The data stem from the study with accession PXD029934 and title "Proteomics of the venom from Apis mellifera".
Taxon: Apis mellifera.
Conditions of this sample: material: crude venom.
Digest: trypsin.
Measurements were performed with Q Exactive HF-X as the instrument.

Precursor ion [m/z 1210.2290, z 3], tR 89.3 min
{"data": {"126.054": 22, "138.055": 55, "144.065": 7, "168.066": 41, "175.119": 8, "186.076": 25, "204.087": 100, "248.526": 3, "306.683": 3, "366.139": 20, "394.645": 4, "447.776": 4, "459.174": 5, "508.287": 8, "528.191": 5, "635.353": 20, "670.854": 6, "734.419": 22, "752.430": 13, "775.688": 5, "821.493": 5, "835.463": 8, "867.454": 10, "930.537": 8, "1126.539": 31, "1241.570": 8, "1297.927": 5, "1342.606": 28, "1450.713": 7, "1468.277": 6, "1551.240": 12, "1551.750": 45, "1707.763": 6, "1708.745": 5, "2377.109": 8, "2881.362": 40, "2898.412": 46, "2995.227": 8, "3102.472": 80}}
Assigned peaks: [(175.119, "y1"), (752.430, "y6"), (867.454, "y7"), (1126.539, "y10"), (1241.570, "y11"), (1342.606, "y12"), (1707.763, "y15"), (635.353, "b6"), (734.419, "b7"), (835.463, "b8"), (930.537, "b9-H2O"), (138.055, "ox HexNAc fragment"), (144.065, "ox HexNAc fragment"), (168.066, "ox HexNAc-2H2O"), (186.076, "ox HexNAc-H2O"), (204.087, "ox HexNAc"), (366.139, "ox HexHexNAc"), (528.191, "ox Hex2HexNAc"), (1551.240, "Y1++"), (2898.412, "Y0")]
Assignment: IIDGHVVTIN[Glycan:HexNAc2Hex2]ETTYTDGSDDYSTLIR
P(correct): 90%
Close rivals: -
PTMs: an N-glycan of composition HexNAc2Hex2 on N10; Elemental formula: C153H242N34O67; Monoisotopic mass: 3627.6575 Da; Precursor mass error: +2.1 ppm; Intensity explained: 63%; Bonds covered: 10 of 25; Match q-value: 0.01; Residues the ladder does not order: I1-V6, I9-E11, T12-Y14, G17-D19, Y21-I25